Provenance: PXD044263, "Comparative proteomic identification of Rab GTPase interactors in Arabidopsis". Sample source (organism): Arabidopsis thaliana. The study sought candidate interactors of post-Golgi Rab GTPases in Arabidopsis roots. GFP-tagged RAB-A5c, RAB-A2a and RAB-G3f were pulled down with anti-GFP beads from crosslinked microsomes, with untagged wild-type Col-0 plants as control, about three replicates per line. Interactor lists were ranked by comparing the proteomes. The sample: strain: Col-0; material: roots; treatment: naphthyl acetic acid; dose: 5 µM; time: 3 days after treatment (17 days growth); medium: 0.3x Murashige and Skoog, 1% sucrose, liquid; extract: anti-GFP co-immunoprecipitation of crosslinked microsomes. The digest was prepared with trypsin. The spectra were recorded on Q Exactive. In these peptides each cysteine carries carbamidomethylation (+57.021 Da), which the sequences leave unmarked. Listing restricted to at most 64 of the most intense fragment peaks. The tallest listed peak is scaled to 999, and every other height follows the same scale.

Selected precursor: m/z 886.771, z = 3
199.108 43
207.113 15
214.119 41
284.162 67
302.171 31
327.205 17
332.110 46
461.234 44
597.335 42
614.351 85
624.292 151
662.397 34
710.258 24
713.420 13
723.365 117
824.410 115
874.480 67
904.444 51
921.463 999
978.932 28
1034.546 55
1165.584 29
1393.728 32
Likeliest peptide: TSLVNVVATGGYSEDMIPTVGFNMR (confidence 0.90)
Modified residues: none; Molecular formula: C115H184N30O38S2; Monoisotopic mass: 2657.2829 Da; Intensity explained: 89%; Bond coverage: 9 of 24; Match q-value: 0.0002; Residues whose order the peaks leave open: T1-L3, V4-V6, A8-D15, G21-R25
Matched peaks:
  624.292 y5
  723.365 y6
  824.410 y7
  921.463 y8
  461.234 y8 2+
  1034.546 y9
  1165.584 y10
  302.171 b3
  614.351 b6
  713.420 b7
  904.444 y8-NH3
  284.162 b3-H2O
  199.108 int(PT)
  214.119 int(VN)
  327.205 int(LVN)
  332.110 int(SED)